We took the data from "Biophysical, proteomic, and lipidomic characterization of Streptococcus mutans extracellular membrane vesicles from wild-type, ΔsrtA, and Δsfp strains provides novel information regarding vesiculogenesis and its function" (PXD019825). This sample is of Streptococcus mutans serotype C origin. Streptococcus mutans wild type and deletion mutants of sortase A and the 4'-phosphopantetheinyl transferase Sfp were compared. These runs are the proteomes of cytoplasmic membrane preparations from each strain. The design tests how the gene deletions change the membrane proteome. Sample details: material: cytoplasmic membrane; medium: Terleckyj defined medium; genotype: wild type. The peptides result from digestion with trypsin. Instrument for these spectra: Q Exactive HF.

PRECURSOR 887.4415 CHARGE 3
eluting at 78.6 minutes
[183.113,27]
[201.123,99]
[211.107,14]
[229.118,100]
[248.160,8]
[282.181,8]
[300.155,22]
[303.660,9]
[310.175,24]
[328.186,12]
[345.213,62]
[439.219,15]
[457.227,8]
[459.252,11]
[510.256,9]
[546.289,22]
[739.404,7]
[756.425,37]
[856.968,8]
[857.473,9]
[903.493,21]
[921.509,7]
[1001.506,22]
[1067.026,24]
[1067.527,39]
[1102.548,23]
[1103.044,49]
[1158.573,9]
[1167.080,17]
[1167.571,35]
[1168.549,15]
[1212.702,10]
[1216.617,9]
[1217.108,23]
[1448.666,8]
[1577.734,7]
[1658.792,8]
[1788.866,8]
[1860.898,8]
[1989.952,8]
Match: EVVEAMC[Carbamidomethyl]ENTERPVIFPISNPTK (near certain)
Modifications: carbamidomethylation on C7; Molecular formula: C115H186N30O38S2; Calculated monoisotopic mass: 2659.2986 Da; Precursor error: +1.5 ppm; Explained intensity: 79%; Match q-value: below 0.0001; Protein match: Malolactic enzyme (IGS65_008360, A0AAX1K1Q5); Protein's organism: Streptococcus mutans; Precursor neutral mass: 2659.303 Da
Peaks accounted for:
m/z 201.123: a(2)
m/z 211.107: b(2)-H2O
m/z 229.118: b(2)
m/z 248.160: y(2)
m/z 300.155: internal VEA
m/z 310.175: b(3)-H2O
m/z 328.186: b(3)
m/z 345.213: y(3)
m/z 439.219: b(4)-H2O
m/z 457.227: b(4)
m/z 459.252: y(4)
m/z 510.256: b(5)-H2O
m/z 546.289: y(5)
m/z 739.404: y(7)-NH3
m/z 756.425: y(7)
m/z 856.968: y(15) 2+
m/z 857.473: y(15) 2+ iso1
m/z 903.493: y(8)
m/z 1001.506: y(17) 2+
m/z 1067.026: y(18) 2+
m/z 1067.527: y(18) 2+ iso1
m/z 1102.548: y(19) 2+
m/z 1103.044: y(19) 2+ iso1
m/z 1167.080: y(20) 2+
m/z 1212.702: y(11)
m/z 1216.617: y(21) 2+